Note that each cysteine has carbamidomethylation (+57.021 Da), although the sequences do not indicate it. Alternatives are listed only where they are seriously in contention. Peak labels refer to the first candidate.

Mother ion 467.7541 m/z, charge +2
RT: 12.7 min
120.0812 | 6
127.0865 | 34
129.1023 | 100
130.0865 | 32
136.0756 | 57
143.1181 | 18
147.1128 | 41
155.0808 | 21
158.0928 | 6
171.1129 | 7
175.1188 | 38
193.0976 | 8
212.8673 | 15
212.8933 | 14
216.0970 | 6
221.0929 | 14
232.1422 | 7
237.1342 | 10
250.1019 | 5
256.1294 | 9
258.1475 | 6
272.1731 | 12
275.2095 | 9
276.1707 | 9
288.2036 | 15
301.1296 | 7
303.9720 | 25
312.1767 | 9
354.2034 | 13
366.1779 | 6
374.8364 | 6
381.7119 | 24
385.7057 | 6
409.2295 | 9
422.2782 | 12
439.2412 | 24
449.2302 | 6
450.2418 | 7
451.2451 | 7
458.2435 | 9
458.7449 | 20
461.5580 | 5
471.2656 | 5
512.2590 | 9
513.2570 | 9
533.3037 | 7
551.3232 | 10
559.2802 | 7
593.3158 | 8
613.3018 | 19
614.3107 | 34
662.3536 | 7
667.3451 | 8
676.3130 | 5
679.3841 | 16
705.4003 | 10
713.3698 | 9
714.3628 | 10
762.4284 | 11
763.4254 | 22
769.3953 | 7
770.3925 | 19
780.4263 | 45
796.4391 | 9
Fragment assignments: 120.0812: imm F, 127.0865: a2, 129.1023: y1-H2O, 130.0865: y1-NH3, 147.1128: y1, 155.0808: b2, 256.1294: b3, 275.2095: y2, 366.1779: b4-H2O, 381.7119: y6-H2O++, 422.2782: y3, 439.2412: y7++, 458.7449: prec-H2O++, 533.3037: y4-H2O, 551.3232: y4, 662.3536: y5-NH3, 679.3841: y5, 762.4284: y6-H2O, 770.3925: b7-H2O, 780.4263: y6
Proposed peptides:
  GPTQEFKK (confident, 99%)
Elemental formula: C42H67N11O13
Bonds covered: 7 of 7
Measured neutral mass: 933.494 Da

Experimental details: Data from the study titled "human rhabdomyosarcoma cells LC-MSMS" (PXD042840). Sample from Homo sapiens. Sample details: strain: RD cell line; EV-A71 strain H; material: cells; medium: DMEM with 2% FBS; treatment: EV-A71 infection + Pien Tze Huang; dose: 20 µg/mL Pien Tze Huang; MOI 0.01; time: 24 h. The protease used was trypsin. Spectra were recorded on Q Exactive HF using HCD fragmentation.